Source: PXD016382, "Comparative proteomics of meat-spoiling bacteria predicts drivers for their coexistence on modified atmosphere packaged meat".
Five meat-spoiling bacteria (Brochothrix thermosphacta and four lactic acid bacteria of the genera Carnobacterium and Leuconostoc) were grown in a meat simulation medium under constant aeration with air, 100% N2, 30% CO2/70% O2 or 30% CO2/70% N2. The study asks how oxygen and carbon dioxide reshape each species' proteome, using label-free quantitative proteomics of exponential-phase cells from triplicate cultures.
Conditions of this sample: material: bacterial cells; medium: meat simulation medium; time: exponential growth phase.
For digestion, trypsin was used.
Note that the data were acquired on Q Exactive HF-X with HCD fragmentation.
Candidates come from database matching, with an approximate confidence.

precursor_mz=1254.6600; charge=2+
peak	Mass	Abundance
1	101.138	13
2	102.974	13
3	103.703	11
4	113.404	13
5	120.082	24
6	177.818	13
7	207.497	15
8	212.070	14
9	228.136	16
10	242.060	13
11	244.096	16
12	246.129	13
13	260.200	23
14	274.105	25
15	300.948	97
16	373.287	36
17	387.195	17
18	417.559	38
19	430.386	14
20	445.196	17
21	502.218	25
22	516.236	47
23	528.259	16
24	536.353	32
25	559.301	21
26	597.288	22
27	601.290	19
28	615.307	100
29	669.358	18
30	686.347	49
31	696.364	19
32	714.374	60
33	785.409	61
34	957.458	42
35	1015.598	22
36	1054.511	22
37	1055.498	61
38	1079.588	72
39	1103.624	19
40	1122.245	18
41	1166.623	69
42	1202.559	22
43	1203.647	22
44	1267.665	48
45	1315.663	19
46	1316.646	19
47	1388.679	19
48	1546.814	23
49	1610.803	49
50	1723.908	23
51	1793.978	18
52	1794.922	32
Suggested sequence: ASDIEVVAIN(+0.98)DLTSPDM(+15.99)LAYLLK 0.95
Chemical formula: C111H182N24O39S | Calculated monoisotopic mass: 2507.2717 Da | Precursor error: +13.5 ppm | Explained intensity: 51% | Backbone bonds with an ion: 13 of 22 | Observed mass: 2507.305 Da
Assigned peaks:
y2: 260.200
b3: 274.105
y3: 373.287
b4: 387.195
internal SDIE: 445.196
b5: 516.236
y4: 536.353
b6-H2O: 597.288
b6: 615.307
b7-H2O: 696.364
b7: 714.374
b8: 785.409
y9-CH4SO: 1015.598
y9: 1079.588
y10: 1166.623
y11: 1267.665
y14-CH4SO: 1546.814
y14: 1610.803
y15: 1723.908
y16: 1794.922